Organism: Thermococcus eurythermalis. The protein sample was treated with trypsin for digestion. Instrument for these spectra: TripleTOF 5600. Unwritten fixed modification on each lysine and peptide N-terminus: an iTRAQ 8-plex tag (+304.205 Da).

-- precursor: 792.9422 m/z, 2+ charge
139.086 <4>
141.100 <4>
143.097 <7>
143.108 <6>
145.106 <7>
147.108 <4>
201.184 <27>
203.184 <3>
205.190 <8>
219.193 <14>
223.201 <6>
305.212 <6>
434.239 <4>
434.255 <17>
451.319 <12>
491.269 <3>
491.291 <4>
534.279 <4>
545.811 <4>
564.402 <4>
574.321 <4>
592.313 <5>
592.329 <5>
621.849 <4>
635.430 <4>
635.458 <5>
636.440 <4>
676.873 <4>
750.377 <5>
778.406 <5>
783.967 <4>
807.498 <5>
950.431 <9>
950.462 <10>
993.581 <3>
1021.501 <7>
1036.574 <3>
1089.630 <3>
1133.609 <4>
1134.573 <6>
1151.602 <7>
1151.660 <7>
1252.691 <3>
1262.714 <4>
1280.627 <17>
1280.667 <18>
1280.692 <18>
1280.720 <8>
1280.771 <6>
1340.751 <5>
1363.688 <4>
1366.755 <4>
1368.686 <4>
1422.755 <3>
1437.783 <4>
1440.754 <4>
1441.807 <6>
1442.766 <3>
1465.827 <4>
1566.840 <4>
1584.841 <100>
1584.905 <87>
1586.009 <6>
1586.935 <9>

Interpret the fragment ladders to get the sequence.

Precursor m/z = 792.9422, charge = 2+, neutral mass = 1583.870 Da.

y series, read from the C-terminus, beginning at water plus a proton (19.018):
y1 451.319: +432.301 = K(+304.21)
y2 564.402: +113.083 = L/I
y3 635.430: +71.028 = A
y5 807.498: +172.068 = perhaps A + T, or D + G (order unknown)
y6 993.581: +186.083 = W
y8 1151.660: +158.079 = perhaps A + S, or G + T (order unknown)
From the final y ion to the full peptide (MH+): 433.22 = E with the terminal +304.21

Take a proton (1.007) as the start and read the b series from the N-terminus:
b1 434.255: +433.248 = E with the terminal +304.21
b2 491.269: +57.014 = G
b3 592.329: +101.060 = T
b4 778.406: +186.077 = W
b6 950.462: +172.056 = perhaps D + G (order unknown)
b7 1021.501: +71.039 = A
b8 1134.573: +113.072 = L/I
Gap between the last b ion and the whole peptide (MH+, less water): 432.29 = K(+304.21)

From these steps alone: EGTW<gap 172.056>ALK. L is written for L/I.

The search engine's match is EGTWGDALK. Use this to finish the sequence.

Gap 172.056 -> GD (172.048)
The peptide's calculated mass is 1583.877 Da.

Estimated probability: 0.99
Annotation: 305.212 intact tag, 434.255 b1, 451.319 y1, 491.269 b2, 564.402 y2, 574.321 b3-H2O, 592.329 b3, 635.430 y3, 778.406 b4, 783.967 precursor-H2O++, 807.498 y5, 950.462 b6, 993.581 y6, 1021.501 b7, 1133.609 y8-H2O, 1134.573 b8, 1151.660 y8, 1584.905 precursor